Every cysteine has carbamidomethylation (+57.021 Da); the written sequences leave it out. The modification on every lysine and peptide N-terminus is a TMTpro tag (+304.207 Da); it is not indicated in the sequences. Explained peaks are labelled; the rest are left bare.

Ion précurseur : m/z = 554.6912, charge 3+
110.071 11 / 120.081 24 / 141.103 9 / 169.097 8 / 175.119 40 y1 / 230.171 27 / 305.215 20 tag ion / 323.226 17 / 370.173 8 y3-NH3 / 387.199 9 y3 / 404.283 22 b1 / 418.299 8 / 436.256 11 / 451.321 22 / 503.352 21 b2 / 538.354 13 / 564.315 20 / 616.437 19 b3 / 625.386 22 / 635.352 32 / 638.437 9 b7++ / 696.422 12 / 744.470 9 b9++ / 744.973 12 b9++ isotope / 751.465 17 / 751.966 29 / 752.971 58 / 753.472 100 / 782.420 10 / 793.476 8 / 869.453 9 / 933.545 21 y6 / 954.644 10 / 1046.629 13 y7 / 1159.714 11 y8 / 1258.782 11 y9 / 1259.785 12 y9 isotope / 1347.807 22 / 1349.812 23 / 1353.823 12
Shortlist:
- VVLIGGKPDR (high, 99%)
Formula: C63[13C]14H134N16[15N]4O19
Calculated mass: 1661.0485 Da
Bonds covered: 6 of 9
Protein match: Heterogeneous nuclear ribonucleoprotein K (Hnrnpk, P61979)
Taxon: Mus musculus
Order not fixed by the main ion series: G5-K7, P8-D9

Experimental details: Sample organism: Mus musculus. Experimental condition: material: heart. Digestion: trypsin. Instrument: Orbitrap Fusion Lumos, HCD.